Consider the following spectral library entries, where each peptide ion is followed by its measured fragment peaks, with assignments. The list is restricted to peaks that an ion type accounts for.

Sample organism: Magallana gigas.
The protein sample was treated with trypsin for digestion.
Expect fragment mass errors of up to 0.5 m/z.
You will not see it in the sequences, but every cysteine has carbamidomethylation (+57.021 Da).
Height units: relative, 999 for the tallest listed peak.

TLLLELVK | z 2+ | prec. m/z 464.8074
187.13 <241>[a2] 215.13 <221>[b2] 328.27 <54>[b3]
441.26 <30>[b4] 455.86 <133>[precursor-18^2] 488.29 <38>[y4]
601.37 <164>[y5] 602.43 <24>[y5 iso1] 714.47 <999>[y6]
715.47 <82>[y6 iso1] 782.45 <28>[b7]
Confidence: secure

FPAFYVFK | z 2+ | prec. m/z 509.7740
217.15 <75>[a2] 245.15 <61>[b2] 294.24 <26>[y2]
316.23 <37>[b3] 393.33 <21>[y3] 436.43 <999>[y7^2]
556.30 <57>[y4] 557.35 <22>[y4 iso1] 703.34 <81>[y5]
704.40 <41>[y5 iso1] 774.43 <430>[y6] 775.45 <162>[y6 iso1]
871.49 <104>[y7]
Confidence: secure

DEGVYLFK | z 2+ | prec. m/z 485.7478
217.06 <161>[a2] 245.12 <254>[b2] 294.23 <57>[y2]
302.17 <65>[b3] 383.24 <29>[b4-18] 401.21 <182>[b4]
407.40 <80>[y3] 428.23 <89>[y7^2] 476.41 <882>[precursor-18^2]
564.31 <40>[b5] 570.31 <460>[y4] 571.42 <37>[y4 iso1]
669.40 <41>[y5] 726.42 <999>[y6] 806.37 <31>[b7-18]
824.44 <37>[b7]
Confidence: secure

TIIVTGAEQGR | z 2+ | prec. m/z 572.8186
187.08 <153>[a2] 215.12 <310>[b2] 232.17 <71>[y2]
328.26 <330>[b3] 360.24 <143>[y3] 399.30 <116>[a4]
427.30 <368>[b4] 428.32 <78>[b4 iso1] 465.85 <592>[y9^2]
489.19 <275>[y4] 490.21 <76>[y4 iso1] 510.24 <202>[b5-18]
511.32 <68>[b5-18 iso1] 528.19 <641>[b5] 529.39 <116>[b5 iso1]
560.40 <330>[y5] 563.55 <627>[precursor-18^2] 585.30 <55>[b6]
617.25 <916>[y6] 618.30 <178>[y6 iso1] 638.30 <93>[b7-18]
639.39 <51>[b7-18 iso1] 656.32 <146>[b7] 657.41 <59>[b7 iso1]
718.34 <999>[y7] 719.34 <227>[y7 iso1] 767.46 <46>[b8-18]
785.52 <88>[b8] 817.37 <595>[y8] 818.33 <137>[y8 iso1]
913.50 <117>[b9] 930.43 <917>[y9] 931.39 <314>[y9 iso1]
Confidence: secure

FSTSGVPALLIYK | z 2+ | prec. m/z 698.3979
310.20 <53>[y2] 561.25 <169>[b6-18] 562.28 <49>[b6-18 iso1]
572.44 <614>[y11-18^2] 579.26 <179>[b6] 581.43 <135>[y11^2]
676.53 <100>[b7] 689.00 <554>[precursor-18^2] 817.47 <999>[y7]
818.50 <305>[y7 iso1] 916.56 <82>[y8] 973.50 <154>[y9 or b10]
1060.56 <67>[y10] 1086.58 <57>[b11] 1161.60 <44>[y11]
Confidence: secure